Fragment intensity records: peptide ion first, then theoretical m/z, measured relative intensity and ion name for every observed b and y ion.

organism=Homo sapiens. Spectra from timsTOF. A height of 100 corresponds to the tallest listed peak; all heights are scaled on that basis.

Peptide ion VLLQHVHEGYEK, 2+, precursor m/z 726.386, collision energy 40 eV
276.155 41 y2
326.244 51 b3
439.219 49 y3
496.240 80 y4
591.361 23 b5
625.283 75 y5
690.430 29 b6
762.342 100 y6
827.489 33 b7
861.410 28 y7
956.531 37 b8
998.469 52 y8
1013.553 50 b9
1126.528 15 y9
1239.612 32 y10
1305.659 28 b11
1352.696 32 y11

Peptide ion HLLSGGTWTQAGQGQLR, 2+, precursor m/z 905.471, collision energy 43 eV
251.150 90 b2
364.234 62 b3
416.262 20 y3
451.266 35 b4
508.288 47 b5
565.309 100 b6
658.363 58 y6
666.357 81 b7
857.459 17 y8
953.484 16 b9
958.506 47 y9
1144.586 20 y10
1446.708 65 y14
1559.792 42 y15

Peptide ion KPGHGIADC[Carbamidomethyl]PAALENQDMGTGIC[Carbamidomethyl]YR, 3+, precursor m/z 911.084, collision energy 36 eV
338.182 16 y2
420.235 28 b4
498.213 16 y3
517.248 26 b10 2+
552.766 100 b11 2+
588.285 5 b12 2+
590.341 36 b6
644.827 72 b13 2+
657.782 60 y11 2+
668.318 41 y5
709.348 40 b14 2+
766.370 49 b15 2+
769.366 52 y6
776.405 34 b8
826.388 65 y7
830.399 49 b16 2+
887.912 26 b17 2+
898.409 84 y16 2+
953.433 57 b18 2+
957.428 19 y8
978.424 32 y17 2+
1032.467 40 b20 2+
1072.455 36 y9
1104.526 45 b11
1117.520 7 b22 2+
1200.514 15 y10
1314.557 5 y11

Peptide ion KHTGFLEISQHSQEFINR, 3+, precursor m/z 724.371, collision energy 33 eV
402.246 57 y3
424.230 38 b4
463.758 81 b8 2+
515.757 54 y8 2+
549.314 30 y4
571.304 36 b10 2+
623.302 60 y10 2+
639.833 26 b11 2+
678.357 64 y5
744.365 12 y12 2+
747.378 57 b13 2+
800.908 66 y13 2+
806.416 65 y6
811.900 100 b14 2+
885.434 26 b15 2+
893.448 62 y7
902.952 17 y15 2+
953.476 64 y16 2+
1022.006 16 y17 2+
1030.506 26 y8
1141.600 19 b10
1158.565 7 y9
1245.597 33 y10

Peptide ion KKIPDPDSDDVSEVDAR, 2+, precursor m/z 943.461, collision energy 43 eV
246.156 86 y2
370.281 100 b3
460.251 90 y4
582.361 59 b5
589.294 68 y5
676.326 61 y6
794.441 53 b7
881.473 73 b8
1092.480 29 y10
1304.560 49 y12

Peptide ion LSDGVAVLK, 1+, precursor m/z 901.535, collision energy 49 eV
316.150 72 b3
359.265 65 y3
373.172 55 b4
430.302 100 y4
472.240 45 b5
543.277 94 b6
586.392 42 y6
642.346 86 b7
701.419 21 y7
755.430 40 b8
788.451 41 y8